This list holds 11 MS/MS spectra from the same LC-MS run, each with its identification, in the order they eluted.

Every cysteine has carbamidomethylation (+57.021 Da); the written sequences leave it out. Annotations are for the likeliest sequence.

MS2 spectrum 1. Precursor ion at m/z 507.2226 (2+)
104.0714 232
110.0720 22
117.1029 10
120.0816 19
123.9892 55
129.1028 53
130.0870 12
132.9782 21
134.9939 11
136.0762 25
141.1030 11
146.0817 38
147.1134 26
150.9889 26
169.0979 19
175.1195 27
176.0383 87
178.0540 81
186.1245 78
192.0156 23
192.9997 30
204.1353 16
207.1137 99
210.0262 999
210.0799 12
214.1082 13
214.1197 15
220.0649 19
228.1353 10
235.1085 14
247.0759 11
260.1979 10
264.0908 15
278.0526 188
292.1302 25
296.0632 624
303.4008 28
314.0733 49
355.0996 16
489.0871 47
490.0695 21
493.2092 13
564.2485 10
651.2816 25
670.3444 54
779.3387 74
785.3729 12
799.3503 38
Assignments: immonium F at 120.0816, y1-H2O at 129.1028, y1-NH3 at 130.0870, y1 at 147.1134, a2 at 207.1137, b2 at 235.1085, b3 at 292.1302, y4 at 493.2092, y5 at 564.2485, y6 at 651.2816, y8 at 779.3387
Likeliest peptide: SFGASAGCEK
ID confidence: 0.90
Chemical formula: C41H64N12O16S | Bond coverage: 6 of 9 | Residues whose order the peaks leave open: S1-F2, G7-E9

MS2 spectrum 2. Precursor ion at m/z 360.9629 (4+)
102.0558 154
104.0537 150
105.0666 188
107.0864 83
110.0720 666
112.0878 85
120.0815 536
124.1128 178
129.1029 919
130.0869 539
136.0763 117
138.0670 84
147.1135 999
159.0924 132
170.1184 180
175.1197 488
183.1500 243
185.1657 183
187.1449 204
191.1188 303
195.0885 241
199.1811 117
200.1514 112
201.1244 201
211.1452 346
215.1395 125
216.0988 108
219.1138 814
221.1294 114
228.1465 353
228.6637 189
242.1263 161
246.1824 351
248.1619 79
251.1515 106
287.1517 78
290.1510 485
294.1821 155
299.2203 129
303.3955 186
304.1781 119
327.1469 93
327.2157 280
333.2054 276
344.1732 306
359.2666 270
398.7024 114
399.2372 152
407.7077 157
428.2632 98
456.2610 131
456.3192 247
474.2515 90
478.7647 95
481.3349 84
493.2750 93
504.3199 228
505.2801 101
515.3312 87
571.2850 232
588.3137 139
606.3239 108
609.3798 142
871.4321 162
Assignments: immonium E at 102.0558, immonium R-NH3 at 112.0878, y1-H2O at 129.1029, y1-NH3 at 130.0869, y1 at 147.1135, a2 at 200.1514, b2 at 228.1465, y4^2 at 228.6637, y2 at 246.1824, a3 at 299.2203, b3 at 327.2157, y3 at 359.2666, b7-H2O^2 at 398.7024, b7^2 at 407.7077, a4 at 428.2632, b4 at 456.2610, y4 at 456.3192, b5 at 571.2850
Likeliest peptide: RAVEDKDIGPLVK isolated at M+1
ID confidence: 0.98
Chemical formula: C63H110N18O20 | Bond coverage: 9 of 12 | Residues whose order the peaks leave open: R1-A2, K6-D7, I8-G9

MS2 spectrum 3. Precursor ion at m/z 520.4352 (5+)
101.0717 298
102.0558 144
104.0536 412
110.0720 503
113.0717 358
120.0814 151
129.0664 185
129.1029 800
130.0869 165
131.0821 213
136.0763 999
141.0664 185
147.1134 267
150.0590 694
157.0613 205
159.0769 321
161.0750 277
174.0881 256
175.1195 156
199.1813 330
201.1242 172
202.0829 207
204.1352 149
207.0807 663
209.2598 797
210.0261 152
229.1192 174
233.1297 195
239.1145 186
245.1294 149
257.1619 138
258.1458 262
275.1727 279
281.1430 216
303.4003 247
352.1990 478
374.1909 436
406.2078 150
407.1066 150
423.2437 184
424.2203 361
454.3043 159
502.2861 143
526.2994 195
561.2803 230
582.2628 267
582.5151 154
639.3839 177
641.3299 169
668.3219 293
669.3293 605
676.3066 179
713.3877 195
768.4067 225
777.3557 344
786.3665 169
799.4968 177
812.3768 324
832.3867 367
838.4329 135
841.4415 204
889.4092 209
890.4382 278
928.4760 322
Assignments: immonium Q at 101.0717, immonium E at 102.0558, immonium M at 104.0536, immonium H at 110.0720, y1-H2O at 129.1029, y1-NH3 at 130.0869, immonium Y at 136.0763, y1 at 147.1134, a2 at 174.0881, b2 at 202.0829, y2 at 204.1352, y5^2 at 281.1430, y4-H2O at 406.2078, y4 at 424.2203, y5 at 561.2803, y6 at 676.3066, y7 at 777.3557, y8 at 890.4382
Likeliest peptide: NSAGMDEHGKPYQYEITDHGYGK isolated at M+1
ID confidence: 0.85
Chemical formula: C112H161N31O39S | Bond coverage: 8 of 22 | Residues whose order the peaks leave open: N1-S2, A3-E15, G20-Y21

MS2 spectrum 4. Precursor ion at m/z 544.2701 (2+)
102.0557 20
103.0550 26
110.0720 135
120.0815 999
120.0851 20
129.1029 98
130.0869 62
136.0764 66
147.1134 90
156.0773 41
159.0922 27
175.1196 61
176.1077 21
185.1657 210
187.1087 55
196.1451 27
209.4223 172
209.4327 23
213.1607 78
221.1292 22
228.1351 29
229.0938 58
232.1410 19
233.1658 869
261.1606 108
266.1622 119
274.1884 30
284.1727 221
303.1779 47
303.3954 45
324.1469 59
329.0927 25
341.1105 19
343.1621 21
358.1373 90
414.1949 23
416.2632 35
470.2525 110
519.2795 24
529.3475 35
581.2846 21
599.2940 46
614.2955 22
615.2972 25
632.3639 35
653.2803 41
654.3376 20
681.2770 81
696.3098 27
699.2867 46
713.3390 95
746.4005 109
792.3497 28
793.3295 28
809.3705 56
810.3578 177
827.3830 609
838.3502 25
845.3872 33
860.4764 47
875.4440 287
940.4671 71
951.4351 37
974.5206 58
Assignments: immonium E at 102.0557, immonium H at 110.0720, immonium F at 120.0815, y1-H2O at 129.1029, y1-NH3 at 130.0869, y1 at 147.1134, immonium W at 159.0922, internal IN at 228.1351, internal NN at 229.0938, a2 at 233.1658, b2 at 261.1606, y2-H2O at 266.1622, y2 at 284.1727, internal WH at 324.1469, internal NNE at 358.1373, y6^2 at 414.1949, y3 at 470.2525, y4-H2O at 581.2846, y4 at 599.2940, y5-NH3 at 696.3098, y5 at 713.3390, y6-H2O at 809.3705, y6-NH3 at 810.3578, y6 at 827.3830, y7 at 940.4671
Likeliest peptide: FINNEWHK
ID confidence: 0.99
Chemical formula: C51H70N14O13 | Bond coverage: 7 of 7 | Residues whose order the peaks leave open: none

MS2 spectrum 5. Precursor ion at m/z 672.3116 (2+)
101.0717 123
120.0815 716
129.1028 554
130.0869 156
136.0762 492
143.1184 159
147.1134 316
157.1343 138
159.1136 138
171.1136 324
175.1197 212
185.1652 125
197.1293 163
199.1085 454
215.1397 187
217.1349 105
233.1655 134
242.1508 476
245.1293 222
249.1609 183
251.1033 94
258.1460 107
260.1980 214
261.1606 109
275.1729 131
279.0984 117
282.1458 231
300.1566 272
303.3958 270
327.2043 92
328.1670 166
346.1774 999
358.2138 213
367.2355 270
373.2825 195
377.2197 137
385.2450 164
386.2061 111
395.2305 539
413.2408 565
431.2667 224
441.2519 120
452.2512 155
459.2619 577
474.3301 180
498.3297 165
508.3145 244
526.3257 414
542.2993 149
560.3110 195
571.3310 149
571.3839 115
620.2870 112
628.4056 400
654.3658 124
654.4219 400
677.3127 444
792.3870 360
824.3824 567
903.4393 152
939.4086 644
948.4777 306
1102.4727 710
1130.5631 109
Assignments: a2 at 101.0717, immonium F at 120.0815, y1-H2O at 129.1028, y1-NH3 at 130.0869, immonium Y at 136.0762, y1 at 147.1134, b3 at 242.1508, y2-NH3 at 258.1460, y2 at 275.1729, y3-H2O at 386.2061, y5 at 620.2870, y6 at 677.3127, y7 at 824.3824, y8 at 939.4086, y9 at 1102.4727
Likeliest peptide: GAIYDFGSEEQK
ID confidence: 0.99
Chemical formula: C59H86N14O22 | Bond coverage: 7 of 11 | Residues whose order the peaks leave open: G1-I3, S8-E10

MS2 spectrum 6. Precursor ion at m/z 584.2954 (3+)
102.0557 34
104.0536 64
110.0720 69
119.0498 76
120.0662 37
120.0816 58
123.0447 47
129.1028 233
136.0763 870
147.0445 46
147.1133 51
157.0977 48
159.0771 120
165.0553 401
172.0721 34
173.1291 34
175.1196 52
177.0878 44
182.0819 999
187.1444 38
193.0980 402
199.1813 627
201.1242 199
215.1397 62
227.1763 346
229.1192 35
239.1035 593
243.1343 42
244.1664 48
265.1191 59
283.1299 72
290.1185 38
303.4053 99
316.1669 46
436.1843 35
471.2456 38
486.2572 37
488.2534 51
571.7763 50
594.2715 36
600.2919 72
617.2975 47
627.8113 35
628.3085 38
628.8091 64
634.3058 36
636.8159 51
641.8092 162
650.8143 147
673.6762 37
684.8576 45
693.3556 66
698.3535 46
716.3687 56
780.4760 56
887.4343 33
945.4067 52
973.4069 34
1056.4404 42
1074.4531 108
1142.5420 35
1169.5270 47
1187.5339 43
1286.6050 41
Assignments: immonium E at 102.0557, immonium H at 110.0720, internal VG-CO at 129.1028, immonium Y at 136.0763, internal VG at 157.0977, internal GT at 159.0771, y1 at 182.0819, internal TI-CO at 187.1444, a2 at 199.1813, internal TI at 215.1397, b2 at 227.1763, y2 at 239.1035, internal LE at 243.1343, b4 at 471.2456, b9^2 at 571.7763, b10^2 at 600.2919, b5 at 634.3058, b11-H2O^2 at 641.8092, b11^2 at 650.8143, b12-H2O^2 at 698.3535, b9 at 1142.5420
Likeliest peptide: LLEDYKNEHGTIVGY
ID confidence: 0.99
Chemical formula: C79H119N19O26 | Bond coverage: 8 of 14 | Residues whose order the peaks leave open: E3-D4, K6-H9, I12-V13

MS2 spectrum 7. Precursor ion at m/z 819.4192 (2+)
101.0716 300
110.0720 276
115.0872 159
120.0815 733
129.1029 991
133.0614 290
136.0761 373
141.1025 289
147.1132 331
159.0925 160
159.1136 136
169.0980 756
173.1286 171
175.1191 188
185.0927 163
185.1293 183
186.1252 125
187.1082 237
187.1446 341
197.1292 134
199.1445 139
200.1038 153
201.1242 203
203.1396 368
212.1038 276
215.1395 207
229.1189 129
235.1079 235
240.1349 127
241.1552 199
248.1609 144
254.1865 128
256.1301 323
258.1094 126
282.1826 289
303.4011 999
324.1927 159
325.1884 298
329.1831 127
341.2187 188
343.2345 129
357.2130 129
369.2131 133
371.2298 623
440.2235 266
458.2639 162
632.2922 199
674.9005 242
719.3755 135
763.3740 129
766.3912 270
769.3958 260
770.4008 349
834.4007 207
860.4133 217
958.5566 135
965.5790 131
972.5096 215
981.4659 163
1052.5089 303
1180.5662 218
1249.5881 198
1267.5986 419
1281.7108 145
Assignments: immonium Q at 101.0716, immonium F at 120.0815, y2-H2O at 185.1293, y2 at 203.1396, internal SPA at 256.1301, internal PAI at 282.1826, b3-H2O at 325.1884, internal SPAI at 369.2131, y4 at 371.2298, y5 at 458.2639, b6 at 719.3755, b7 at 834.4007, b8 at 981.4659, b9 at 1052.5089, b10 at 1180.5662, b11-H2O at 1249.5881, b11 at 1267.5986
Likeliest peptide: VKDTFQDFAQSPAIA
ID confidence: 0.99
Chemical formula: C74H112N18O24 | Bond coverage: 7 of 14 | Residues whose order the peaks leave open: V1-Q6, P12-A13, I14-A15

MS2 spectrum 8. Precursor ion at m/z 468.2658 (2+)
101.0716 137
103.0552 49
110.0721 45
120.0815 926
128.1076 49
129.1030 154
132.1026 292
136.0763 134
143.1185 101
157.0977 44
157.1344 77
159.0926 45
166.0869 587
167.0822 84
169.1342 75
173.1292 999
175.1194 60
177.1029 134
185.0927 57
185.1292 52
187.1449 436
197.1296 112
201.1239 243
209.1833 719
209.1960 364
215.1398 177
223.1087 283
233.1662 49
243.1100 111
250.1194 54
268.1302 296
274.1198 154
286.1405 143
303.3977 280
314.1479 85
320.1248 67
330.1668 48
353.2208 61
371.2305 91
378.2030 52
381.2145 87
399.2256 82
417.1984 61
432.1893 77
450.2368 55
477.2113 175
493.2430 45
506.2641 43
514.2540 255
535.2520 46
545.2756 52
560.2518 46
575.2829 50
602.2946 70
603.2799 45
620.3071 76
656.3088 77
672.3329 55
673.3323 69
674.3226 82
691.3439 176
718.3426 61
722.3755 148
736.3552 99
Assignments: y1 at 132.1026, immonium Y at 136.0763, a2 at 187.1449, b2-H2O at 197.1296, b2 at 215.1398, b3 at 378.2030, b5 at 506.2641, b6-H2O at 602.2946, b6-NH3 at 603.2799, b6 at 620.3071, b7-H2O at 673.3323, b7-NH3 at 674.3226, b7 at 691.3439
Likeliest peptide: TIYAGNAIL
ID confidence: 0.90
Chemical formula: C43H70N10O13 | Bond coverage: 6 of 8 | Residues whose order the peaks leave open: T1-I2, A4-G5

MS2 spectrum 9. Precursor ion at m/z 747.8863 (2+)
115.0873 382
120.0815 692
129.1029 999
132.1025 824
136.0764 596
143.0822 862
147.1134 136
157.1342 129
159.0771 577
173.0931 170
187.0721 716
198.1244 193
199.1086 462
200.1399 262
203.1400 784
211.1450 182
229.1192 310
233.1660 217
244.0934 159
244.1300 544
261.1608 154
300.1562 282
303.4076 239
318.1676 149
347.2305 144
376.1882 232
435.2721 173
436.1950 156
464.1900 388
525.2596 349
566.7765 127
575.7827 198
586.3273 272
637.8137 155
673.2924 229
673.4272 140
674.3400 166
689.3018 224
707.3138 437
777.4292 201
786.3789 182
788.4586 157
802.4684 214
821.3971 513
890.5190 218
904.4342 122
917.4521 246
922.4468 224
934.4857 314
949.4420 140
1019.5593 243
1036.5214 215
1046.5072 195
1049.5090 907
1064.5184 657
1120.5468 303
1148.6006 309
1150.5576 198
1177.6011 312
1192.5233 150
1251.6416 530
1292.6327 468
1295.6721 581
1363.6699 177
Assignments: a2 at 115.0873, immonium F at 120.0815, y1 at 132.1025, b2 at 143.0822, y2 at 203.1400, b3 at 244.1300, y3-H2O at 300.1562, y3 at 318.1676, internal FID at 376.1882, internal PNDH at 464.1900, internal PLFID at 586.3273, b12-H2O^2 at 637.8137, b7-H2O at 689.3018, b7 at 707.3138, y7 at 788.4586, b9 at 917.4521, a10 at 1036.5214, b10-H2O at 1046.5072, b10 at 1064.5184, b11 at 1177.6011, y11 at 1251.6416, b12 at 1292.6327, b13 at 1363.6699
Likeliest peptide: AATPNDHPLFIDAL
ID confidence: 0.99
Chemical formula: C68H103N17O21 | Bond coverage: 8 of 13 | Residues whose order the peaks leave open: P4-H7, P8-L9

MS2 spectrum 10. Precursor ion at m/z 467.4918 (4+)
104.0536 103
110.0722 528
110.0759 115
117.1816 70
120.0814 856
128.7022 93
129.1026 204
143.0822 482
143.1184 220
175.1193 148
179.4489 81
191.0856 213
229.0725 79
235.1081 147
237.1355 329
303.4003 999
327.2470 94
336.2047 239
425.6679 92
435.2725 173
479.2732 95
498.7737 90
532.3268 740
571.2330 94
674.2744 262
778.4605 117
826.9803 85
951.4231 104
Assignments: immonium M at 104.0536, immonium H at 110.0722, immonium F at 120.0814, y1 at 175.1193, a2 at 191.0856, y3 at 435.2725, y4 at 532.3268, y6 at 778.4605, b8 at 951.4231
Likeliest peptide: SMDFKDINHFVPFLR isolated at M+1
ID confidence: 0.90
Chemical formula: C87H128N22O22S | Bond coverage: 5 of 14 | Residues whose order the peaks leave open: S1-N8, F10-V11, F13-L14

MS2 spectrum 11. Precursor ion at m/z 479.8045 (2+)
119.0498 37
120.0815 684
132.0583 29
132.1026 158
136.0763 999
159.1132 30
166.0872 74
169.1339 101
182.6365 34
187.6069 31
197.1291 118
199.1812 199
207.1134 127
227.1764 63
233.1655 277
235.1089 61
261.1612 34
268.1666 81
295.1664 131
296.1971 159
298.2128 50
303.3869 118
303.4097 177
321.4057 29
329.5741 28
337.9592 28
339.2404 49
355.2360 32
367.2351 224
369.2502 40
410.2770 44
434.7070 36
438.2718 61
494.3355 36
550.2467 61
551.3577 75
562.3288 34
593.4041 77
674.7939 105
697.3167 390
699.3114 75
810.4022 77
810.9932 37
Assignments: y1 at 132.1026, immonium Y at 136.0763, a2 at 199.1812, b2 at 227.1764, internal APV at 268.1666, y2 at 295.1664, internal PVV at 296.1971, b3 at 298.2128, internal APVV at 367.2351, b5 at 494.3355, b6 at 593.4041
Likeliest peptide: LIAPVVAYL
ID confidence: 0.85
Chemical formula: C48H79N9O11 | Bond coverage: 6 of 8 | Residues whose order the peaks leave open: P4-V5

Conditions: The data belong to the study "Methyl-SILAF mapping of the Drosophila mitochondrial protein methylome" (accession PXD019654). This one is from Drosophila melanogaster. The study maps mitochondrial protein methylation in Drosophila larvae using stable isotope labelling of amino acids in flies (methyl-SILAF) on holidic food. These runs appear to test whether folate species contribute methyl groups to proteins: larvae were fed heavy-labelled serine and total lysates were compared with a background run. Protein cleavage by trypsin. The spectra were recorded with HCD fragmentation.